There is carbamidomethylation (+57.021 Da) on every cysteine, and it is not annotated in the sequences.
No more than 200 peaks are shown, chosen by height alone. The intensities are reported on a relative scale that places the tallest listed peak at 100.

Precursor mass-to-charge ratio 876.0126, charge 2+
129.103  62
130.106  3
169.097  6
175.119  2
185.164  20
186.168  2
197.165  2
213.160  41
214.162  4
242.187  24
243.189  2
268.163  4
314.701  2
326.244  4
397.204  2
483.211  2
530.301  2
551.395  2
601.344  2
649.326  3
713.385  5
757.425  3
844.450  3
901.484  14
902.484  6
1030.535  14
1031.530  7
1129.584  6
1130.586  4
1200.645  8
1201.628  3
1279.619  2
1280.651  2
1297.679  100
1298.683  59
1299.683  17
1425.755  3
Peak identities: 175.119 y1 +R, 530.301 y6, 601.344 y7 +A, 757.425 y9 +GV, 844.450 y10 +S, 901.484 y11 +G, 1030.535 y12 +E, 1129.584 y13 +V, 1200.645 y14 +A, 1297.679 y15 +P, 1425.755 y16 +K, 713.385 y16 2+, 213.160 b2 +VL, 326.244 b3 +L, 551.395 b5 +KP, 1280.651 y15-NH3, 185.164 a2, 169.097 internal PA, 242.187 internal LK, 268.163 internal PAV, 186.168 a2 M+1, 214.162 b2 M+1, 243.189 internal LK M+1, 902.484 y11 M+1, 1031.530 y12 M+1, 1130.586 y13 M+1, 1298.683 y15 M+1, 1299.683 y15 M+2
ID: VLLKPAVEGSGVAAGGAVR
How sure: 0.99
Could also be: none
Mods: none; Bonds covered: 12 of 18; Source protein: Small ribosomal subunit protein uS5 (rpsE, P66581); Protein positions: 93-111

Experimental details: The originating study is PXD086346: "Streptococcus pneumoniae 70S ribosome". The specimen is from Streptococcus pneumoniae TIGR4. The study checks for ribosomal protein bL27 and its N-terminal processing in purified 70S ribosomes of Streptococcus pneumoniae. Ribosomes from wild-type TIGR4 are compared with those from a TIGR4 mutant lacking the Prp protease, one run each. Recorded for this sample: strain: TIGR4; material: purified 70S ribosome; extract: in-gel trypsin digest, three gel slices. Proteins were cut into peptides with trypsin. Data were collected on Q Exactive HF.